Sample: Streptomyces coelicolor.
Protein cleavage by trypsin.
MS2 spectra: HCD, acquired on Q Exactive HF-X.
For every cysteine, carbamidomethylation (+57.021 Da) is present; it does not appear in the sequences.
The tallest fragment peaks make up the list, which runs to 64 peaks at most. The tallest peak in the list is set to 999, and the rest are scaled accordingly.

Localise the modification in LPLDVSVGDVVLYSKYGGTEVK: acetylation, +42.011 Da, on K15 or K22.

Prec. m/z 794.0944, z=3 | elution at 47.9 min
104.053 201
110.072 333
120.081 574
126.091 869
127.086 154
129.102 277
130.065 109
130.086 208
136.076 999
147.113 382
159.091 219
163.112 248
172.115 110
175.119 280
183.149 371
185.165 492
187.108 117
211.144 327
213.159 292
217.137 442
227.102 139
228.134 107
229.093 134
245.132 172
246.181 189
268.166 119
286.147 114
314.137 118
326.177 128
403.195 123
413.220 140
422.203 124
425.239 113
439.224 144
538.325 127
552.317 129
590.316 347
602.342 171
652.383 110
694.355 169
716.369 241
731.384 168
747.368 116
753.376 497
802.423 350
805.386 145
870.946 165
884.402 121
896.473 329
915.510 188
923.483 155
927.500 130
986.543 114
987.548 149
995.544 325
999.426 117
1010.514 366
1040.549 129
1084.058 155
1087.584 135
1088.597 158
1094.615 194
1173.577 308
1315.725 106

The fragment evidence, y1 at 147.113, y6 at 590.316 and y7 at 753.376, agrees with K15 but not with K22. The peptide is LPLDVSVGDVVLYSK[Acetyl]YGGTEVK; the site is K15.

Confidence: confident
Peak labels: 126.091 immonium K(ac)-NH3, 129.102 y1-H2O, 130.086 y1-NH3, 136.076 immonium Y, 147.113 y1, 183.149 a2, 211.144 b2, 246.181 y2, 425.239 int PLDV, 538.325 b5, 590.316 y6, 753.376 y7, 896.473 b9, 923.483 y8, 995.544 b10, 1010.514 y9, 1094.615 b11, 1173.577 y10